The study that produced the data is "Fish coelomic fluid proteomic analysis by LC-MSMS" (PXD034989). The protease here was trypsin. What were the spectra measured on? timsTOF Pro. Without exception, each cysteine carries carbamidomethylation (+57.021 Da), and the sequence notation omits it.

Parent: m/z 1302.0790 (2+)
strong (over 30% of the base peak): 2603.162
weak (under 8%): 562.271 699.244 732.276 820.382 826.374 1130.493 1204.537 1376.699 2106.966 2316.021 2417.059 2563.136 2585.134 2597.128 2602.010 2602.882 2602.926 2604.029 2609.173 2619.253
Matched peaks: y5 at 562.271; y11 at 1204.537; y21 at 2316.021; y22 +T at 2417.059; b8 at 820.382; y10-17 at 1130.493; precursor at 2603.162
Putative peptide: SVTGPNTYSVTEYGASYTYGSWGR
ID confidence: high, 90%
Chemical formula: C116H163N29O40
Monoisotopic mass: 2602.1612 Da
Mass error: -6.8 ppm
Share of listed intensity explained: 72%
Source protein: Olfactomedin-4 (LOC106573648, A0A1S3MMF4)
Location: 194-217
Precursor neutral mass: 2602.143 Da
Residues whose order the peaks leave open: S1-V2, G4-Y8, S9-Y13, G14-Y19, G20-R24